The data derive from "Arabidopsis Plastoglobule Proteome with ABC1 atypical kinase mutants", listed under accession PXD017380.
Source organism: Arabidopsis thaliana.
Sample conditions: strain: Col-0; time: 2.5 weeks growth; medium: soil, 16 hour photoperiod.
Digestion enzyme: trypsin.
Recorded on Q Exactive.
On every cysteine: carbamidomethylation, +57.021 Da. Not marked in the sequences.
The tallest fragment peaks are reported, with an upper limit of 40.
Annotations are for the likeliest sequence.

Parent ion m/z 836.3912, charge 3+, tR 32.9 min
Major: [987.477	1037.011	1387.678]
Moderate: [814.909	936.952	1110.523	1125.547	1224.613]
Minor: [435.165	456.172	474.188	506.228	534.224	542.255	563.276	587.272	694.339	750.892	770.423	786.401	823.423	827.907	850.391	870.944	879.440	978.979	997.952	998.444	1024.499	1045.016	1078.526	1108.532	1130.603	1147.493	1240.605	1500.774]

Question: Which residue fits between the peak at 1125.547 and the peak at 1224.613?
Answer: The residue mass of valine (V) is 99.068, which matches the gap of 99.066.

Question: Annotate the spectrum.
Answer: a5 (506.228), b5 (534.224), y9++ (563.276), y11++ (694.339), y12++ (750.892), y13++ (786.401), y14++ (814.909), y6 (823.423), y15++ (879.440), y16++ (936.952), y17++ (987.477), y8 (1024.499), y18++ (1037.011), y19-CH4SO++ (1078.526), y9-NH3 (1108.532), y19++ (1110.523), y9 (1125.547), y10 (1224.613), y11 (1387.678), y12 (1500.774)

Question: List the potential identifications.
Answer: SAEM(ox)VTDEGAIYVTSNRGYNWK
Confidence: 99%